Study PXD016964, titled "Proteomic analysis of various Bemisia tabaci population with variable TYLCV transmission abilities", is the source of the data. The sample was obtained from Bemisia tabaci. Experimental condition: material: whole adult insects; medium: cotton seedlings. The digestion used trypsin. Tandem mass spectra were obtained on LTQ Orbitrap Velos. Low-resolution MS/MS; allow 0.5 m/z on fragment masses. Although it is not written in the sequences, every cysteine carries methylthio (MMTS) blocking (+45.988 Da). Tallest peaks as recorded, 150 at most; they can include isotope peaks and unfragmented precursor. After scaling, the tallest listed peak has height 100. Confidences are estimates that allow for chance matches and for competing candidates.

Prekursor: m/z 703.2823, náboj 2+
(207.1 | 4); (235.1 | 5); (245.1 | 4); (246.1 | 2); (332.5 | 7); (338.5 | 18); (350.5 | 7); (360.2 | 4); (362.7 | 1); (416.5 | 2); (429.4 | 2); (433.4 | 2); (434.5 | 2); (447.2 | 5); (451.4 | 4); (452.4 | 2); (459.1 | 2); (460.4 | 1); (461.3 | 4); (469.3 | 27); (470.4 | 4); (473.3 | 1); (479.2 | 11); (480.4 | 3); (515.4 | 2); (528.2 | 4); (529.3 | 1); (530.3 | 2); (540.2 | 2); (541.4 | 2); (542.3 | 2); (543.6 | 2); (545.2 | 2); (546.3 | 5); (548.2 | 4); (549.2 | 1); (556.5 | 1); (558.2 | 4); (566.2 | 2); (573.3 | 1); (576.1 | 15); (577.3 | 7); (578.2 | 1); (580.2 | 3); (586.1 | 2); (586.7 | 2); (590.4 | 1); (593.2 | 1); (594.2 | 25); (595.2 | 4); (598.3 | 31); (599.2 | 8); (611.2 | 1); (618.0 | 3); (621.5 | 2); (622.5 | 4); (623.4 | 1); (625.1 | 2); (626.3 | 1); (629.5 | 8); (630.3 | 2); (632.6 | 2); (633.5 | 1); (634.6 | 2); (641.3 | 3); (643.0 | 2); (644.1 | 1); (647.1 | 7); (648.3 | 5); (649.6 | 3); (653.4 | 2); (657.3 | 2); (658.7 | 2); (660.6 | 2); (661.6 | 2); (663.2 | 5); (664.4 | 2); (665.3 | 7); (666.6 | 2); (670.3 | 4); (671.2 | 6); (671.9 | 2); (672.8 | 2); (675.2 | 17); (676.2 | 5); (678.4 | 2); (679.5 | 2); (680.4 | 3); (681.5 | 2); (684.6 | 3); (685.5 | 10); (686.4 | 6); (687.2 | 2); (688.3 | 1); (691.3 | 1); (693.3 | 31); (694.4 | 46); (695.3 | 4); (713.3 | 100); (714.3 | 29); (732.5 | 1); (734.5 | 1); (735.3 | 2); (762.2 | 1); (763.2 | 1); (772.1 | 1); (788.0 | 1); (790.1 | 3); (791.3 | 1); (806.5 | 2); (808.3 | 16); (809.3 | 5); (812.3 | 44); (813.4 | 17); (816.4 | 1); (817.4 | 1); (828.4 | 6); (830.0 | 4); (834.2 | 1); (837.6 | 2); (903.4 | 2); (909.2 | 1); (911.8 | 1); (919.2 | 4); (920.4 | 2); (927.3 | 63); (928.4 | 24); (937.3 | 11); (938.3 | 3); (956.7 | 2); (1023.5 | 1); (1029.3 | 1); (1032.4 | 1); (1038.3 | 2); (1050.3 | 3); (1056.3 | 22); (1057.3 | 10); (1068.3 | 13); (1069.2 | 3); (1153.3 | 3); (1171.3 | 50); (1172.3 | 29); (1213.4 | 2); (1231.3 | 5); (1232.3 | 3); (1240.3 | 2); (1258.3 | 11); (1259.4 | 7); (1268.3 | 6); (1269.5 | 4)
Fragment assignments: 469.3 = y3, 598.3 = y4, 713.3 = y5, 812.3 = y6, 927.3 = y7, 1056.3 = y8, 1171.3 = y9, 1258.3 = y10, 235.1 = b2, 479.2 = b4, 594.2 = b5, 693.3 = b6, 808.3 = b7, 937.3 = b8, 1068.3 = b9, 580.2 = y4-H2O, 1153.3 = y9-H2O, 576.1 = b5-H2O, 675.2 = b6-H2O, 919.2 = b8-H2O, 1050.3 = b9-H2O, 1213.4 = b10-H2O, 207.1 = a2, 566.2 = a5, 665.3 = a6, 694.4 = p-H2O 2+, 470.4 = y3 isotope, 480.4 = b4 isotope, 595.2 = b5 isotope, 599.2 = y4 isotope, 676.2 = b6-H2O isotope, 714.3 = y5 isotope, 809.3 = b7 isotope, 813.4 = y6 isotope, 920.4 = b8-H2O isotope, 928.4 = y7 isotope, 938.3 = b8 isotope, 1057.3 = y8 isotope, 1069.2 = b9 isotope, 1172.3 = y9 isotope, 1259.4 = y10 isotope
Peptide matches:
1. FSDEDVDEMYR (confidence 99%)
Elemental formula: C59H84N14O24S
Calculated mass: 1404.5504 Da
Precursor error: -0.2 ppm
Share of listed intensity explained: 70%
Cleavages seen: 9 of 10
From protein: EF-hand domain-containing protein (BEMITA_LOCUS3153, A0A9P0A4A9)
Location: 136-146
Organism: Bemisia tabaci